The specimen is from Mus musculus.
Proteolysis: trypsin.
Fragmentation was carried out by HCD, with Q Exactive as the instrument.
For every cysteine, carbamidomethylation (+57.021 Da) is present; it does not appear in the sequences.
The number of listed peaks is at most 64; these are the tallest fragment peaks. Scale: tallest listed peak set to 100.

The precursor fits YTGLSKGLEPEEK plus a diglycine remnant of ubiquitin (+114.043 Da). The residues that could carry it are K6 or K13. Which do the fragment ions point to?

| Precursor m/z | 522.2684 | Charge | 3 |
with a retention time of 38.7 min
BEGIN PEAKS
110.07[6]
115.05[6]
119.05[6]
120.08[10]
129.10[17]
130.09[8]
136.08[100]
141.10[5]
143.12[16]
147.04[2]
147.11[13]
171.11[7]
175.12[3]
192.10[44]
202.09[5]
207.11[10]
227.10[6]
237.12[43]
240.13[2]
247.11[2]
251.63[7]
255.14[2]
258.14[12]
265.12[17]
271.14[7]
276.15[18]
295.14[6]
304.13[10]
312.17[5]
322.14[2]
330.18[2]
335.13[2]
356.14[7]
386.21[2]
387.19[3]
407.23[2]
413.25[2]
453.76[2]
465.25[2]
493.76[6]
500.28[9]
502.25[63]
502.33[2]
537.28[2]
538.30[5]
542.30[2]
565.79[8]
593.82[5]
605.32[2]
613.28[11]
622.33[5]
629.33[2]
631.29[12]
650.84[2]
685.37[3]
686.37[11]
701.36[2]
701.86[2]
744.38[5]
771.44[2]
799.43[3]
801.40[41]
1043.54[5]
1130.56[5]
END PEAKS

The modification is located at K6, i.e. YTGLSK[GG]GLEPEEK. The ions y2 at 276.15, y4 at 502.25 and y7 at 801.40 fit K6 and not K13.

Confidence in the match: secure, 99%
Matched peaks: y1-H2O (129.10), y1-NH3 (130.09), imm Y (136.08), GL-CO internal (143.12), y1 (147.11), GL internal (171.11), EP internal (227.10), a2 (237.12), b2-H2O (247.11), y4++ (251.63), y2-H2O (258.14), b2 (265.12), y2 (276.15), b3-H2O (304.13), SK[GG]-H2O internal (312.17), b3 (322.14), SK[GG] internal (330.18), EPE internal (356.14), y3-H2O (387.19), K[GG]GL internal (413.25), GLSK[GG] internal (500.28), y4 (502.25), K[GG]GLE internal (542.30), y9++ (565.79), y5-H2O (613.28), y10++ (622.33), y5 (631.29), y11++ (650.84), y12++ (701.36), y12++ iso1 (701.86), y6 (744.38), y7 (801.40), y8 (1043.54), y9 (1130.56)